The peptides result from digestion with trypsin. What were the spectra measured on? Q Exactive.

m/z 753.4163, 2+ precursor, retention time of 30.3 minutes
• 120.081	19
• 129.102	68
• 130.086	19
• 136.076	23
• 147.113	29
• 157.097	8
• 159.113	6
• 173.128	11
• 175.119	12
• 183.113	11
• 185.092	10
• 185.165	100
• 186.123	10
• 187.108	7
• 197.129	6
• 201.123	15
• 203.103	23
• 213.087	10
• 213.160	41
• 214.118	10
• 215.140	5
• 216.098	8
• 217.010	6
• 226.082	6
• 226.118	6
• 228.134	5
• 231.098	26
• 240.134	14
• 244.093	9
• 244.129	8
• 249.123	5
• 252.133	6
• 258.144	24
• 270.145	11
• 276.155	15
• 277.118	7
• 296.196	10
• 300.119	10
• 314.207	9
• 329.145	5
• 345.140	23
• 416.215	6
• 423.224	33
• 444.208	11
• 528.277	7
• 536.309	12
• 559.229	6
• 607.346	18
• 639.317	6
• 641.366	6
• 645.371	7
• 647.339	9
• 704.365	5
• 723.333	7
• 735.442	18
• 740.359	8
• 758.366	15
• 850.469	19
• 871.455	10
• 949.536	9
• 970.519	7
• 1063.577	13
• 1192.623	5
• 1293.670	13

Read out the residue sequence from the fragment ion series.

Precursor m/z 753.4163 at 2+ works out to 1504.818 Da neutral mass.

From a start of water plus a proton (19.018), the y ions read from the C-terminal end:
y1 147.113: +128.095 = K
y2 276.155: +129.042 = E
y3 423.224: +147.069 = F
y4 536.309: +113.085 = L/I
y5 607.346: +71.037 = A
y6 735.442: +128.096 = K
y7 850.469: +115.027 = D
y8 949.536: +99.067 = V
y9 1063.577: +114.041 = N
y10 1192.623: +129.046 = E
y11 1293.670: +101.047 = T
Beyond the last y ion, up to the whole peptide (MH+): 212.16 = a gap that could be L/I + V

b ions in order from the N-terminus, measured from a proton (1.007):
b2 213.160: +212.153 = a gap that could be L/I + V
b3 314.207: +101.047 = T
b? 970.519: +656.312 = a gap (residues unknown)

From these steps alone: {212.153}TENVDKALFEK. L is written for L/I.

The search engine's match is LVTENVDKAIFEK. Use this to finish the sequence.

212.153: LV, 212.152 by calculation
The peptide's calculated mass is 1504.814 Da.

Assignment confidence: confident, 99%
Explained peaks: a2+ = 185.165, y1-H2O+ = 129.102, b2+ = 213.160, y3+ = 423.224, y1+ = 147.113, TE internal = 231.098, y2-H2O+ = 258.144, TE-CO internal = 203.103, TEN internal = 345.140, y1-NH3+ = 130.086, y7+ = 850.469, F immonium = 120.081, y5+ = 607.346, y6+ = 735.442, VT internal = 201.123, y2+ = 276.155, y11+ = 1293.670, y9+ = 1063.577, y4+ = 536.309, VTEN internal = 444.208, VT-CO internal = 173.128, VT-H2O internal = 183.113, NV-CO internal = 186.123, NV internal = 214.118, TE-H2O internal = 213.087, b3-H2O+ = 296.196, b3+ = 314.207, y11++ = 647.339, EN internal = 244.093, y8+ = 949.536, EN-CO internal = 216.098, DK internal = 244.129, b9+ = 970.519, FE internal = 277.118, EN-H2O internal = 226.082, FE-CO internal = 249.123, y10+ = 1192.623, NVD internal = 329.145